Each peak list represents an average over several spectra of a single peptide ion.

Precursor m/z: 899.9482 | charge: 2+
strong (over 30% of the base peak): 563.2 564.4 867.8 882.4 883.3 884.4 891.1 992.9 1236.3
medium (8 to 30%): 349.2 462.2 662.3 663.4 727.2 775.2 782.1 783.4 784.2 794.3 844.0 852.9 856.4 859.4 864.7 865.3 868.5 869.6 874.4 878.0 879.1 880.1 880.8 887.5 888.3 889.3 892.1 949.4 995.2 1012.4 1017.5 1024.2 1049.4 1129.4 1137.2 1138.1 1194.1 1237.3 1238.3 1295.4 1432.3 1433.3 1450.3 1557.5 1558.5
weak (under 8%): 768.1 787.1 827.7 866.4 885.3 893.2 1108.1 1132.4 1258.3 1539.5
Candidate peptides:
1. LQDM(+15.99)YDELLVTISSR	99%
Mods: oxidation on M4; Molecular formula: C77H127N19O28S; Theoretical neutral mass: 1797.8819 Da; Backbone bonds with an ion: 10 of 14
Fragment ions: y3 (349.2), y4 (462.2), y5 (563.2), y6 (662.3), y6 isotope (663.4), y7 (775.2), b6 (782.1), y8 (888.3), precursor-H2O 2+ (891.1), y9 (1017.5), b8 (1024.2), y10 (1132.4), b9 (1137.2), b9 isotope (1138.1), b10 (1236.3), b10 isotope (1237.3), y11 (1295.4), b12 (1450.3), y13-H2O (1539.5), y13 (1557.5), y13 isotope (1558.5)

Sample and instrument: Taxonomy: Rattus norvegicus. The experiment used CID for fragmentation. Low-resolution MS/MS; allow 0.5 m/z on fragment masses.